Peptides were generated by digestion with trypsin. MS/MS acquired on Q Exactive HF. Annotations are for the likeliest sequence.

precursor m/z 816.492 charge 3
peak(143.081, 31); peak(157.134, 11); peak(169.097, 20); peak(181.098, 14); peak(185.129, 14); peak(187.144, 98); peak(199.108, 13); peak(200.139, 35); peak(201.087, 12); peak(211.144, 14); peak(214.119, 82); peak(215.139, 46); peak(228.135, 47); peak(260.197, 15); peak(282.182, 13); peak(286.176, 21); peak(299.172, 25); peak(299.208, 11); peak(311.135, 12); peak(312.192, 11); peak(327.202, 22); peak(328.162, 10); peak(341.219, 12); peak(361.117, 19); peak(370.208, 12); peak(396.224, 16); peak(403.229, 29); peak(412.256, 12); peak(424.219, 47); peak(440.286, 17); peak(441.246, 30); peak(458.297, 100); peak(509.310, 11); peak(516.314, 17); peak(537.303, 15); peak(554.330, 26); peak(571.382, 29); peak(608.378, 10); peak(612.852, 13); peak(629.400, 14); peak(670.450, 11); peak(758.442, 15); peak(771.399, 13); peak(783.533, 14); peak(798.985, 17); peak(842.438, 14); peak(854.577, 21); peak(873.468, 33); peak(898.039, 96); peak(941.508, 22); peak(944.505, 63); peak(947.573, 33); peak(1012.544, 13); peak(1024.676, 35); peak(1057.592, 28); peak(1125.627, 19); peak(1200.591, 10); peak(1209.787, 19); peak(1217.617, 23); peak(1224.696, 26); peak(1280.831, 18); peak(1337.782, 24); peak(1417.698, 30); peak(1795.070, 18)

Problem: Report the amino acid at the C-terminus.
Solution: That is lysine (K).

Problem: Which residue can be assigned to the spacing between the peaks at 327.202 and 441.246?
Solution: Observed 114.044, residue mass 114.043, matched to asparagine (N).

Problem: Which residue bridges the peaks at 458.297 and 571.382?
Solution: It works out to 113.085, which fits leucine or isoleucine (L/I) (residue mass 113.084).

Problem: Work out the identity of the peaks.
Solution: b2 (143.081), internal AL-CO (157.134), internal PT-H2O (181.098), internal AL (185.129), internal TL-CO (187.144), internal PT (199.108), internal LN-CO (200.139), internal LP (211.144), b3 (214.119), internal TL (215.139), internal LN (228.135), y2 (260.197), internal ALN (299.172), a4 (299.208), internal LPT (312.192), b4 (327.202), internal LNI (341.219), internal AALN (370.208), internal ALNI (412.256), b5-NH3 (424.219), y4-H2O (440.286), b5 (441.246), y4 (458.297), b6-NH3 (537.303), b6 (554.330), y5 (571.382), y6 (670.450), y7 (783.533), y16^2 (798.985), y8 (854.577), y18^2 (898.039), y19^2 (947.573), y10 (1024.676), y11 (1209.787), y12 (1280.831), y18 (1795.070)

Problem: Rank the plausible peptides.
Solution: {"AAALNIVPTSTGAAK(+57.02)AVALVLPTLK": "90%"}

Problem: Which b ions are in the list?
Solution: b2, b3, b4, b5 and b6.

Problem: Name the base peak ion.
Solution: The ion at m/z 458.297 is y4, corresponding to the last 4 residues (PTLK), charge 1+.

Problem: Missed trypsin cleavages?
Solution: No site was missed.

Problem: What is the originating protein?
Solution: Glyceraldehyde-3-phosphate dehydrogenase (KK1_044143, A0A151QX09), residues 268 to 292.